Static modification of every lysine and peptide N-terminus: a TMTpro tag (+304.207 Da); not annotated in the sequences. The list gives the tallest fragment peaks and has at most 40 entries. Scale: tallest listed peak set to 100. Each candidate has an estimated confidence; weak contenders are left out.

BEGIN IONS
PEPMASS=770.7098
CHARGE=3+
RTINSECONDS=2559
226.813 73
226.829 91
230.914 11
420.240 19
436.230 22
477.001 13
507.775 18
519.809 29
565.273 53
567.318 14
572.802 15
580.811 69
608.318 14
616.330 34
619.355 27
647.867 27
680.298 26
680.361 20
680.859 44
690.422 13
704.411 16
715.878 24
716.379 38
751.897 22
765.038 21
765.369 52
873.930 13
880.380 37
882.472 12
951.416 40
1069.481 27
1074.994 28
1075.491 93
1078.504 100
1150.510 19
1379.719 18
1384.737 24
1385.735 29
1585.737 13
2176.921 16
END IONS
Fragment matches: 436.230 y3; 565.273 y4; 680.298 y5; 880.380 y7; 951.416 y8; 1150.510 y10; 580.811 b7^2; 616.330 b8^2; 680.361 b9^2; 715.878 b10^2; 507.775 b6-NH3^2; 765.038 precursor-NH3^3; 716.379 b10^2 13C; 765.369 precursor-NH3^3 13C
Ranked matches:
- RFHSQAEAQAAEDEFNR | 90%
Modified residues: only the fixed ones
Molecular formula: C92[13C]7H149N29[15N]2O33
Share of listed intensity explained: 37%
Source protein: Tyrosine--tRNA ligase (tyrS, Q6MNQ2)
Position in protein: 303-319
Residues the ladder does not order: R1-E7, A11-E12, F15-R17

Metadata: Organism: Bdellovibrio bacteriovorus HD100. Cleaved with trypsin. Analysis was carried out on Orbitrap Fusion Lumos.